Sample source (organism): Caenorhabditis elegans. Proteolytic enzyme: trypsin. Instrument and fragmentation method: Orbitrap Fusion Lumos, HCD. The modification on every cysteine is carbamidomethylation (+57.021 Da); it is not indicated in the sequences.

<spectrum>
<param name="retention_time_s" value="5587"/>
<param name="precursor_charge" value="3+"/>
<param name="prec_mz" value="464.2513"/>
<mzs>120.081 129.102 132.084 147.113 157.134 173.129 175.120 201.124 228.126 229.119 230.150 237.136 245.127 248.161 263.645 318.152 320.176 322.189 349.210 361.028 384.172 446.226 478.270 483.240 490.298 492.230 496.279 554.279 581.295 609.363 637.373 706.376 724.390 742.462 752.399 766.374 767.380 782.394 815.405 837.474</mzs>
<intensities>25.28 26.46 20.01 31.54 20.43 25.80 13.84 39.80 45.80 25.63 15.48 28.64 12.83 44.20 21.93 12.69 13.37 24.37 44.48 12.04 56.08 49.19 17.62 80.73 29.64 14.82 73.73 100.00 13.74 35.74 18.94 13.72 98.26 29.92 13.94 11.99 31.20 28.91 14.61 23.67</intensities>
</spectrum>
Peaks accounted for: 147.113 is y1 +K | 248.161 is y2 +T | 349.210 is y3 +T | 496.279 is y4 +F | 609.363 is y5 +I | 724.390 is y6 +D | 837.474 is y7 +I | 237.136 is b2 +VH | 384.172 is b3 +M(+15.99) | 483.240 is b4 +V | 554.279 is b5 +A | 782.394 is b7 +ID | 129.102 is y1-H2O | 230.150 is y2-H2O | 478.270 is y4-H2O | 706.376 is y6-H2O | 320.176 is b3-CH4SO | 201.124 is int. ID-CO | 229.119 is int. ID | 318.152 is int. M(+15.99)VA | 120.081 is imm. F
Proposed peptides:
1) VHM(+15.99)VAIDIFTTK [99%]
Share of listed intensity explained: 66%
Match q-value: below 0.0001
Source protein: Eukaryotic translation initiation factor 5A-1 (iff-1, P34563)
Organism: Caenorhabditis elegans
Residues whose order the peaks leave open: V1-H2